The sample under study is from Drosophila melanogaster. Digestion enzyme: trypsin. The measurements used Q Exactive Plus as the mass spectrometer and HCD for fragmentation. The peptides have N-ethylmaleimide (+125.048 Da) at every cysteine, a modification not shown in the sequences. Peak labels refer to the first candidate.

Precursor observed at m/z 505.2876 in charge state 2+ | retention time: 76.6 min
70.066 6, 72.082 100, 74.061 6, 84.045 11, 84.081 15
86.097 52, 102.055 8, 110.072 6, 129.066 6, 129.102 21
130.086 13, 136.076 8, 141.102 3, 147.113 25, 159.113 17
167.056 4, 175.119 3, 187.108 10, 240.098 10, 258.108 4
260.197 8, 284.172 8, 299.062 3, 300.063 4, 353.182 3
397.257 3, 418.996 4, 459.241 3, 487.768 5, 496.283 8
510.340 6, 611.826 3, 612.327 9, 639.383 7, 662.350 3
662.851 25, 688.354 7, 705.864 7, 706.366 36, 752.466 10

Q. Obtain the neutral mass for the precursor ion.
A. 1008.561 Da, the result of (m/z minus 1.00728) times 2.

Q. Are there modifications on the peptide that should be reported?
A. No, none to report.

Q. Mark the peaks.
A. 84.045 -> imm. E-H2O, 84.081 -> imm. K-NH3, 86.097 -> imm. L/I, 102.055 -> a1, 110.072 -> imm. H, 129.102 -> y1-H2O, 130.086 -> y1-NH3, 147.113 -> y1, 240.098 -> b2-H2O, 258.108 -> b2, 284.172 -> y2, 353.182 -> b3-H2O, 397.257 -> y3, 496.283 -> precursor-H2O++, 510.340 -> y4, 639.383 -> y5, 752.466 -> y6

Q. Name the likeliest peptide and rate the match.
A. EQIELLHK, 99%

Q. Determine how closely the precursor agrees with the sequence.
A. We calculate m/z 505.2875, so the error is +0.2 ppm.

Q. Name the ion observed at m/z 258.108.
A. The peak at m/z 258.108 is b2: the first 2 residues (EQ), charge 1+.